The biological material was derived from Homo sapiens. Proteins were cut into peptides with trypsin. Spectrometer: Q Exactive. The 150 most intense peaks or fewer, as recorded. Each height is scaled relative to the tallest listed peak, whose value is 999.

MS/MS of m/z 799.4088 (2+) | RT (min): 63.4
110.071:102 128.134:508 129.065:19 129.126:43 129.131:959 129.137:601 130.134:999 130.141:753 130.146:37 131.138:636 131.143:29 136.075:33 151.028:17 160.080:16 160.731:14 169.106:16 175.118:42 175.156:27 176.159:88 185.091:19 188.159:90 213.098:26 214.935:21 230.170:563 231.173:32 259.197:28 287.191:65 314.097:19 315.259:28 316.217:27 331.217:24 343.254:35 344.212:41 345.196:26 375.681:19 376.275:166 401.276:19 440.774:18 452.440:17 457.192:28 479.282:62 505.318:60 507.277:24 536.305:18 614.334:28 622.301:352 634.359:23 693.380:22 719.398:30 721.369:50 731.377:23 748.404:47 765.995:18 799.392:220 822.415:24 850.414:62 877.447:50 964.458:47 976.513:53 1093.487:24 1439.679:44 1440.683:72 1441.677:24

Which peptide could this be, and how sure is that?
[+229.1629]-GGYDVENEEK[+229.1629] (99%)

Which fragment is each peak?
128.13: reporter; 129.13: reporter; 129.13: reporter; 129.14: reporter; 130.13: reporter; 130.14: reporter; 130.15: reporter; 131.14: reporter; 131.14: reporter; 136.08: Imm-Y; 230.17: intact tag; 231.17: intact tag M+1; 259.20: a1; 287.19: b1; 316.22: a2; 344.21: b2; 376.28: y1; 479.28: a3; 505.32: y2; 507.28: b3; 622.30: b4; 634.36: y3; 693.38: a5; 721.37: b5; 731.38: y4-NH3; 748.40: y4; 822.42: a6; 850.41: b6; 877.45: y5; 964.46: b7; 976.51: y6

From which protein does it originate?
Proheparin-binding EGF-like growth factor (HBEGF, Q99075), residues 190 to 199.

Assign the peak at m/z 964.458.
The ion b7 accounts for m/z 964.458: the first 7 residues (GGYDVEN), charge 1+.